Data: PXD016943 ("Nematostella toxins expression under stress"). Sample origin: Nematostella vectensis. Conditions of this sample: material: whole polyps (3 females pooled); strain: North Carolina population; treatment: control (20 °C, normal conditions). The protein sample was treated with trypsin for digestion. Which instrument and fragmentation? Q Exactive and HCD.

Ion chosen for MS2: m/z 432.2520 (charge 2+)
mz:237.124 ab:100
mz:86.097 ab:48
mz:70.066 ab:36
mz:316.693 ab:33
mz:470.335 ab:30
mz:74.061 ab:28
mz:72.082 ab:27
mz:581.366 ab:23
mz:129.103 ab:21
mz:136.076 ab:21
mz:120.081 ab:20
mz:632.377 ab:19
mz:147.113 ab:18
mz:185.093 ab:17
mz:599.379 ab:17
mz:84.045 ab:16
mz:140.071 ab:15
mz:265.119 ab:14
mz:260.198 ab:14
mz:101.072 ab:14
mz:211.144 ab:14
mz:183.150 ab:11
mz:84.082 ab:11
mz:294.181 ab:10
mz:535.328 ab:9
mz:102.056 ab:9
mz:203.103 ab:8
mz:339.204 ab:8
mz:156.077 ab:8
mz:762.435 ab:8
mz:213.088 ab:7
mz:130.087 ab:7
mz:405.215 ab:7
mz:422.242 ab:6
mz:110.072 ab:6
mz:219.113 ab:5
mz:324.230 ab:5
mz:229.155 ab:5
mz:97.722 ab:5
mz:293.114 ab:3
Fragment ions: y1 +K 147.113, y2 +L 260.198, y4 +PL 470.335, y5 +E 599.379, y6 +Y 762.435, b2 +TY 265.119, y1-H2O 129.103, y1-NH3 130.087, y5-H2O 581.366, a1 74.061, a2 237.124, internal PL-CO 183.150, internal PL 211.144, internal YE 293.114, internal PLL 324.230, immonium P 70.066, immonium E-H2O 84.045, immonium K-NH3 84.082, immonium L/I 86.097, immonium E 102.056, immonium Y 136.076
Peptide: TYEPLLK, firm
Modifications: none; Explained intensity: 66%; Cleavages seen: 5 of 6; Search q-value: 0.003; Protein match: Histidine kinase/HSP90-like ATPase domain-containing protein (NEMVEDRAFT_v1g181671, A7RT97); Residues whose order the peaks leave open: P4-L5